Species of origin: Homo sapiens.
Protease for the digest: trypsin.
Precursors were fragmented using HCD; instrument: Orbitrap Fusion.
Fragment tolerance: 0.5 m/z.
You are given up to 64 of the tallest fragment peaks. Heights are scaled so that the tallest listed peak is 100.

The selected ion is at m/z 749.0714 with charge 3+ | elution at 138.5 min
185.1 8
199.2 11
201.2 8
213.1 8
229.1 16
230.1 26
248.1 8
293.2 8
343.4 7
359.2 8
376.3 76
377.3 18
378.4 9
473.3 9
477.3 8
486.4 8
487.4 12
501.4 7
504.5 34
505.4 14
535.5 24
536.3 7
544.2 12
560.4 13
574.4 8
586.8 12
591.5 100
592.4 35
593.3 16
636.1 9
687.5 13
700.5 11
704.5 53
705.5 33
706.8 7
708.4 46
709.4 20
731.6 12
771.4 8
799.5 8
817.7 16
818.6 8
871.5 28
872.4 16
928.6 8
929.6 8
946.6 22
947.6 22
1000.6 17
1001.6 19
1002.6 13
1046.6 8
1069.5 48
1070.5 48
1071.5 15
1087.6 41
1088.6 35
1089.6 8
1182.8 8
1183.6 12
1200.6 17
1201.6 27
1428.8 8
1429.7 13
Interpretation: [+229.1629]-EYADYESLVEIISQK[+229.1629] (confidence 99%)
Chemical formula: C96[13C]8H163N19[15N]2O33
Calculated mass: 2244.1931 Da
Error: -0.3 ppm
Intensity explained: 63%
Cleavages seen: 12 of 14
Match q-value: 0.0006
Order not shown by the fragments: Y2-D4
Peak assignments: 376.3 (y1), 504.5 (y2), 591.5 (y3), 704.5 (y4), 817.7 (y5), 946.6 (y6), 359.2 (b1), 708.4 (b4), 871.5 (b5), 1000.6 (b6), 1087.6 (b7), 544.2 (b7 2+), 1200.6 (b8), 1428.8 (b10), 771.4 (b11 2+), 486.4 (y2-H2O), 487.4 (y2-NH3), 574.4 (y3-NH3), 687.5 (y4-NH3), 799.5 (y5-H2O), 928.6 (y6-H2O), 929.6 (y6-NH3), 1069.5 (b7-H2O), 535.5 (b7-H2O 2+), 377.3 (y1 M+1), 505.4 (y2 M+1), 592.4 (y3 M+1), 709.4 (b4 M+1), 818.6 (y5 M+1), 872.4 (b5 M+1), 1088.6 (b7 M+1)